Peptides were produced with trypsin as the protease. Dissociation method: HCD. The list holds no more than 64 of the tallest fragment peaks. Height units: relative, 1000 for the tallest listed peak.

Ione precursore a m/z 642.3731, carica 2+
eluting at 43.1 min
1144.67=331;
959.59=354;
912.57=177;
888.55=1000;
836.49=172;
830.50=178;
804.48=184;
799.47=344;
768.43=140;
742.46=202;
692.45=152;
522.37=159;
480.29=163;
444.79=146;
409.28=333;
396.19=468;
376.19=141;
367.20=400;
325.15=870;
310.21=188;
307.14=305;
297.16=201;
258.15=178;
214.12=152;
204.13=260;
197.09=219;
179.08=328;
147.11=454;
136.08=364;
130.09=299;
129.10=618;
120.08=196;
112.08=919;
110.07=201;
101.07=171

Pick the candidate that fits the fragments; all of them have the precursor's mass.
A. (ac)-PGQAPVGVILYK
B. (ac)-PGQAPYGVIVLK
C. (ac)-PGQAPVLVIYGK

Which one? C, (ac)-PGQAPVLVIYGK.

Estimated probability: 0.99
Annotated peaks: 147.11 is y1, 204.13 is y2, 367.20 is y3, 480.29 is y4, 888.55 is y8, 444.79 is y8²⁺, 959.59 is y9, 1144.67 is y11, 197.09 is b2, 325.15 is b3, 396.19 is b4, 129.10 is y1-H2O, 130.09 is y1-NH3, 179.08 is b2-H2O, 307.14 is b3-H2O, 112.08 is a1, 297.16 is a3, 310.21 is internal-PVL, 409.28 is internal-PVLV, 101.07 is immonium Q, 136.08 is immonium Y